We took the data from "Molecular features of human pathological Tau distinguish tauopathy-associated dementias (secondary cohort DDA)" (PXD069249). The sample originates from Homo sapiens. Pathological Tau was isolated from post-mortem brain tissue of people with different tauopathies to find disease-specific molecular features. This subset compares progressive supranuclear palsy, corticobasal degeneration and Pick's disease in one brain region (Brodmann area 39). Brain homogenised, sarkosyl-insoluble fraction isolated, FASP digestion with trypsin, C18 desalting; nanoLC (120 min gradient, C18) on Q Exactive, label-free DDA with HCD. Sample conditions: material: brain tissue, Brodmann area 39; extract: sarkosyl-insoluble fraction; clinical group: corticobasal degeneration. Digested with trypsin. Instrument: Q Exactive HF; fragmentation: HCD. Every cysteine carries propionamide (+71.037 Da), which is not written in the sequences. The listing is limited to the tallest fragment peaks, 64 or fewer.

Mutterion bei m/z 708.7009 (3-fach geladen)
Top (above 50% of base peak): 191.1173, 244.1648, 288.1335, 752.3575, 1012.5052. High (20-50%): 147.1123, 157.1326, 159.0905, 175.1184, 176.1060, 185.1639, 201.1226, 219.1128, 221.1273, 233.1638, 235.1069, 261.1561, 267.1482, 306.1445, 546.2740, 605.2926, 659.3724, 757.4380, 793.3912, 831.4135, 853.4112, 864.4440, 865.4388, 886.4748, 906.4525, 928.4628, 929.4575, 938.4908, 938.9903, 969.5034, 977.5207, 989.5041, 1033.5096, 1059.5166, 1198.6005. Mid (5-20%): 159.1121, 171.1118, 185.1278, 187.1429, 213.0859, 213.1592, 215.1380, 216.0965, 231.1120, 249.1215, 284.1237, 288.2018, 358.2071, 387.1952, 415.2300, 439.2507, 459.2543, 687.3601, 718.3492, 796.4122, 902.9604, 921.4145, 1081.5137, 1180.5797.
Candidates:
1) FTANVGIQIVGDDLTVTNPK with a sodium ion in place of a proton (+21.982 Da) (unlocalised) 90%
Protein's organism: Homo sapiens
Precursor neutral mass: 2123.081 Da
Matched peaks: y(1) at 147.11, a(2) at 221.13, b(2)-H2O at 231.11, y(2) at 244.16, b(2) at 249.12, y(3) at 358.21, y(4) at 459.25, y(6) at 659.37, y(15)²⁺ at 796.41, y(17)²⁺ at 902.96, y(18)²⁺ at 938.49, y(18)²⁺ 13C at 938.99, y(10) at 1081.51, y(11) at 1180.58, b(12)-NH3 at 1198.60